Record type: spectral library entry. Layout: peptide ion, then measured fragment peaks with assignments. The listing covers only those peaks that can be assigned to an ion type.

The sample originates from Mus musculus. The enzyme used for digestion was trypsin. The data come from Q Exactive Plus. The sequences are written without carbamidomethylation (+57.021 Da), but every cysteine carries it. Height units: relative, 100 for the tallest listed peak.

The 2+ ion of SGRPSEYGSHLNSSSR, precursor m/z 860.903
175.119, 36 y1
301.162, 100 b3
436.217, 7 y4
550.261, 9 y5
614.286, 33 b6
663.342, 9 y6
710.827, 24 y13^2+
800.405, 10 y7
851.897, 30 p-18^2+
852.399, 74 p-17^2+
921.395, 9 b9
944.456, 9 y9
1107.515, 34 y10
1420.645, 83 y13
Posterior probability: 99%

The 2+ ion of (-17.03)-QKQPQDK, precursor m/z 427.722
70.066, 13 P immonium
84.045, 21 a1
84.081, 85 K-17 immonium
101.072, 35 Q immonium
129.103, 90 y1-18
130.086, 19 y1-17
147.113, 18 y1
198.124, 3 internal-QP-28
222.123, 30 b2-18
223.107, 3 b2-17
226.119, 18 internal-QP
240.135, 42 b2
257.161, 4 internal-KQ
262.140, 21 y2
341.147, 17 internal-PQD
350.183, 31 b3-18
351.170, 3 b3-17
368.194, 26 b3
372.187, 4 y3-18
373.171, 4 y3-17
469.246, 3 y4-18
487.251, 100 y4
597.302, 12 y5-18
598.288, 19 y5-17
Posterior probability: 99%

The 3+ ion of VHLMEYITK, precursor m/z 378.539
84.045, 25 E-18 immonium
84.081, 28 K-17 immonium
86.097, 100 L/I immonium
102.055, 16 E immonium
104.053, 4 M immonium
110.071, 18 H immonium
129.102, 37 y1-18
130.086, 18 y1-17
136.076, 54 Y immonium
147.113, 31 y1
197.128, 23 internal-IT-18
215.139, 4 internal-IT
230.149, 7 y2-18
237.134, 26 b2
248.160, 36 y2
251.149, 8 internal-HL
350.218, 41 b3
361.244, 15 y3
481.259, 6 b4
524.307, 6 y4
610.299, 7 b5
Posterior probability: 99%

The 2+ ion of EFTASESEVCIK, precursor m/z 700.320
102.055, 27 a1
120.081, 52 F immonium
129.102, 69 y1-18
130.086, 30 y1-17
133.043, 23 C(cam) immonium
147.113, 66 y1
249.123, 100 a2
259.108, 39 b2-18
260.197, 39 y2
277.117, 22 b2
360.154, 42 b3-18
420.228, 54 y3
431.191, 11 b4-18
519.296, 28 y4
648.340, 10 y5
735.370, 56 y6
864.407, 42 y7
951.446, 85 y8
1022.477, 42 y9
1123.519, 35 y10
Posterior probability: 90%

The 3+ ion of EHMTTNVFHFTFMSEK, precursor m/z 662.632
147.112, 37 y1
216.097, 11 internal-TN
233.095, 10 internal-MT
239.114, 9 a2
249.098, 100 b2-18
249.122, 10 internal-FT
258.144, 20 y2-18
267.108, 72 b2
269.106, 12 internal-HM
276.155, 10 y2
285.134, 16 internal-FH
317.144, 6 internal-TTN
363.187, 21 y3
380.139, 20 b3-18
398.150, 21 b3
481.185, 9 b4-18
494.226, 15 y4
513.738, 10 y8^2+
641.294, 14 y5
664.298, 5 b11-18^2+
696.274, 16 b6-18
714.290, 6 b6
742.343, 30 y6
794.879, 6 y13^2+
795.348, 23 b7-18
813.360, 17 b7
889.409, 45 y7
960.423, 6 b8
1026.469, 40 y8
1173.544, 28 y9
Posterior probability: 99%